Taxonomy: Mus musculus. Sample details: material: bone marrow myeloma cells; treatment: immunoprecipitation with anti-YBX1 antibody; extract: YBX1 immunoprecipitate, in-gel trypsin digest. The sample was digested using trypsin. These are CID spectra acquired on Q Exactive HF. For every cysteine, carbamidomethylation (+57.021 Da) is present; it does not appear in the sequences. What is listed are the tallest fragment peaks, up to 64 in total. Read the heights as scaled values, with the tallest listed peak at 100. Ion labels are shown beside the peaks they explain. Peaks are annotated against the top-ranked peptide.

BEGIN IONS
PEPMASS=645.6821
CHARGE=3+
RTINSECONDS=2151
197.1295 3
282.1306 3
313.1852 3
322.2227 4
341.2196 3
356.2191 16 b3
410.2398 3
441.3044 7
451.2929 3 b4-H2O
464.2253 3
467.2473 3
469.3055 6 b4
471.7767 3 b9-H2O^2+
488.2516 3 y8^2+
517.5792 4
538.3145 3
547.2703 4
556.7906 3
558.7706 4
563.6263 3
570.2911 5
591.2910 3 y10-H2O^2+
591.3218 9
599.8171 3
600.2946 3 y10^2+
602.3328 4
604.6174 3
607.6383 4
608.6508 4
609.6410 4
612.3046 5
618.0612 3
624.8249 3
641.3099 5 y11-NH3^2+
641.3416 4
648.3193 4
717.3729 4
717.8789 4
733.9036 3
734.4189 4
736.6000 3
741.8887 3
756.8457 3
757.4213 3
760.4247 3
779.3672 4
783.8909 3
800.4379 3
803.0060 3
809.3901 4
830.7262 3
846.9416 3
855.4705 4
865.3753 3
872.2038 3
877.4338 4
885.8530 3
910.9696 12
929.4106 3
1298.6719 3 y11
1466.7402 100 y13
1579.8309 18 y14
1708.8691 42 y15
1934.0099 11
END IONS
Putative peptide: LLEIPAVSHVCADLLER (90%)
PTMs: only the fixed ones | Monoisotopic mass: 1934.0295 Da | Protein: Zinc finger and BTB domain-containing protein 7A (Zbtb7a, O88939) | Residues: 113-129 | Precursor neutral mass: 1934.024 Da